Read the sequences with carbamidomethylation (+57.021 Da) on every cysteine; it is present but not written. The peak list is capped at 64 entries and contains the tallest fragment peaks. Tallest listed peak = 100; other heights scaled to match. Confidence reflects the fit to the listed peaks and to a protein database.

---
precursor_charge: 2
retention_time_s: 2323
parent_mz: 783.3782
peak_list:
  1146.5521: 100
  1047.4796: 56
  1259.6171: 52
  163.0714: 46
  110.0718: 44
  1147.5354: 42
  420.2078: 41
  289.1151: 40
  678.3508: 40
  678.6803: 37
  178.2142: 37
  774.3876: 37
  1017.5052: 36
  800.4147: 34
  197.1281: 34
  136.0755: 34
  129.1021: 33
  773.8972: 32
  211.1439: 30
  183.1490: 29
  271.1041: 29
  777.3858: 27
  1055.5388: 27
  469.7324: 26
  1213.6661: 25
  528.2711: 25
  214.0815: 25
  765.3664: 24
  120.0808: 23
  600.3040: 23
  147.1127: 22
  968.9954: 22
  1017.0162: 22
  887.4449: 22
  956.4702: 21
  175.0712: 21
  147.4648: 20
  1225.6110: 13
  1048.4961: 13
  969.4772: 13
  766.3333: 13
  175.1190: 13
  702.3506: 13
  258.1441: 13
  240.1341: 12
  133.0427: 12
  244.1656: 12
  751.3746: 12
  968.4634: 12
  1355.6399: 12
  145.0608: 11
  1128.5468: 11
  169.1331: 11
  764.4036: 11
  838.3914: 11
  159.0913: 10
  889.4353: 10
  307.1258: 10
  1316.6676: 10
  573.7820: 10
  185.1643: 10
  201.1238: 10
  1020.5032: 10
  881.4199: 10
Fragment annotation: 1146.55 b10, 1047.48 b9, 1259.62 b11, 163.07 y2, 420.21 y5, 289.12 y4-18, 774.39 parent-18^2, 800.41 b7, 600.30 b5, 887.44 b8, 1048.50 b9 isotope, 766.33 y8, 702.35 b13^2, 258.14 b2, 240.13 b2-18, 133.04 imm(C(cam)), 145.06 y2-18, 1128.55 b10-18, 307.13 y4, 1316.67 b12, 573.78 b10^2
Best hit: KEDNLSLSCVIGSSG - 99%
Calculated mass: 1564.7403 Da; Precursor error: +1.0 ppm; Explained intensity: 38%; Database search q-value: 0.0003; Observed mass: 1564.742 Da; Order not fixed by the main ion series: K1-E2, D3-L5, S6-L7, S14-G15

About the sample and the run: Sample details: run type: standard; material: synthetic tryptic peptide pool. The instrument in this experiment was Orbitrap Fusion ETD; ions were fragmented by HCD. Origin: chemical peptide synthesis.